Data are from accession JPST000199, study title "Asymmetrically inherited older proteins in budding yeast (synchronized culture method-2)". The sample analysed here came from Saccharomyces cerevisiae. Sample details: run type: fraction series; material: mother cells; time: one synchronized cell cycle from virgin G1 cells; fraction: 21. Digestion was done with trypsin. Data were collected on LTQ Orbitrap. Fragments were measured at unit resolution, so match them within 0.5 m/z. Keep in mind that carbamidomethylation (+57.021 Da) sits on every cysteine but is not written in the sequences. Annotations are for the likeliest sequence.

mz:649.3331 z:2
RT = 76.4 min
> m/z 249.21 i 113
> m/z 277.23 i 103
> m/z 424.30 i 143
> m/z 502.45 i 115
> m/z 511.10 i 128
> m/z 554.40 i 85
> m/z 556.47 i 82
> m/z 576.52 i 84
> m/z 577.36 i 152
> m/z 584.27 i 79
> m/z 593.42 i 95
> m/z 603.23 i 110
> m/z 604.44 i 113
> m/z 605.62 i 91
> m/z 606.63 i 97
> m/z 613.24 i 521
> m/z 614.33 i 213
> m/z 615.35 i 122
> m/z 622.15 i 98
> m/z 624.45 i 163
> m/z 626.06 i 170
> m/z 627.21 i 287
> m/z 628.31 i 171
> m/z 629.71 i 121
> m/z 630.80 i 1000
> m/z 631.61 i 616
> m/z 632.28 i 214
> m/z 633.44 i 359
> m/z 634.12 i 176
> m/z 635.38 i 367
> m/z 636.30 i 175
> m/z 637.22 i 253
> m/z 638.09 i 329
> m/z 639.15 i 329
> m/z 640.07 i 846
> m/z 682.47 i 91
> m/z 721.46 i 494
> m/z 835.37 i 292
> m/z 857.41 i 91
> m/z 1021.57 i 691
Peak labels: 424.30 -> y3+ +YNK | 624.45 -> y5+ +TV | 721.46 -> y6+ +P | 835.37 -> y7+ +N | 1021.57 -> y8+ +W | 277.23 -> b2+ +YL | 577.36 -> b4+ +WN | 502.45 -> y8-H2O++ | 857.41 -> b7-NH3+ | 249.21 -> a2+ | 640.07 -> precursor-H2O++
Peptide: YLWNPTVYNK, probability 99%
Mods: none | Formula: C63H88N14O16 | Theoretical neutral mass: 1296.6503 Da | Protein match: Mitochondrial transcription factor 1 (MTF1, P14908) | Position in protein: 22-31 | Neutral mass: 1296.652 Da